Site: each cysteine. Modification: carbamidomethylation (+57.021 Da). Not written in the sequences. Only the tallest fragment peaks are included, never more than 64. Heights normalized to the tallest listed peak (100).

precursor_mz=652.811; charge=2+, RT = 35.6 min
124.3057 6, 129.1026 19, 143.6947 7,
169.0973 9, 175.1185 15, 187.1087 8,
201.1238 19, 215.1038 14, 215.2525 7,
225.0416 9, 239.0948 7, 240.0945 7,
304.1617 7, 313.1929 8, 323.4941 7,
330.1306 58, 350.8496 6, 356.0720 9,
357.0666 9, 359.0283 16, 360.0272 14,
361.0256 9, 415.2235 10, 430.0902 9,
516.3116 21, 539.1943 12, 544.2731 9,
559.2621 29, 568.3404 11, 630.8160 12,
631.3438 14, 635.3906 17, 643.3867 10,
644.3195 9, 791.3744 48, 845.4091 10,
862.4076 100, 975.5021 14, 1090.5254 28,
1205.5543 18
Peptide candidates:
1. VDDIACDLVER [99%]
Mods: only the fixed ones
Molecular formula: C53H89N15O21S
Calculated mass: 1303.6078 Da
Intensity explained: 53%
Backbone bonds with an ion: 9 of 10
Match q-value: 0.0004
Peaks accounted for: y1 (175.1185); y2 (304.1617); y4 (516.3116); y5 (631.3438); y6 (791.3744); y7 (862.4076); y8 (975.5021); y9 (1090.5254); y10 (1205.5543); b2 (215.1038); b3 (330.1306); a2 (187.1087)

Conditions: Protease for the digest: trypsin. Recorded with HCD fragmentation (instrument: LTQ Orbitrap Elite).